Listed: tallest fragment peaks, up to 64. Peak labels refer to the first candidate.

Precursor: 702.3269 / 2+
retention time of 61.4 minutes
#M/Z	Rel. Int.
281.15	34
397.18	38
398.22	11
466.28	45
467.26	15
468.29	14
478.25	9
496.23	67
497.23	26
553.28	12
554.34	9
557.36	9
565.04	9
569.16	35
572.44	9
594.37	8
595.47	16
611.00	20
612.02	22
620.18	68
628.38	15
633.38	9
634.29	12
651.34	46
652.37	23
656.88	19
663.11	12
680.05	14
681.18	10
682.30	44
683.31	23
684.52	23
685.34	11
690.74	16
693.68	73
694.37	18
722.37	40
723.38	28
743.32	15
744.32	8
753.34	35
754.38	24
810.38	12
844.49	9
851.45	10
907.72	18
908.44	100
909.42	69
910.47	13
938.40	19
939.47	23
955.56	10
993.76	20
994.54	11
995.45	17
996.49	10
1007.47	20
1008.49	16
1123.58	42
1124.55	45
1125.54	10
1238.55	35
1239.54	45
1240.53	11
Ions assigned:
281.15	y2
397.18	b4
398.22	b4 iso1
466.28	y4
467.26	y4 iso1
478.25	b5-H2O
496.23	b5
497.23	b5 iso1
553.28	b6
569.16	y11^2
594.37	y5
634.29	y6-NH3
651.34	y6
652.37	y6 iso1
682.30	b7
683.31	b7 iso1
693.68	precursor-H2O^2
722.37	y7
753.34	b8
810.38	b9
851.45	y8
908.44	y9
909.42	y9 iso1
938.40	b10
995.45	b11
996.49	b11 iso1
1007.47	y10
1008.49	y10 iso1
1123.58	b12
1238.55	b13
Candidate sequences:
#1 (pyro)-QGVEVGEAGQGKDF 99%
Modified residues: cyclisation to pyroglutamate on the N-terminus | Molecular formula: C60H90N16O23 | Theoretical neutral mass: 1402.6365 Da | Matched intensity: 61% | Organism: Homo sapiens | Observed mass: 1402.639 Da | Residues the ladder does not order: Q1-V3

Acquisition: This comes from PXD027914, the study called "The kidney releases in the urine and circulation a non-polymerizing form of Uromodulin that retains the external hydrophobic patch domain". Biological source: Homo sapiens. Sample details: method: Orbitrap Fusion Lumos, chymotrypsin digest, CID. The digest was prepared with chymotrypsin. Fragmentation method: CID. Low-resolution MS/MS; allow 0.5 m/z on fragment masses.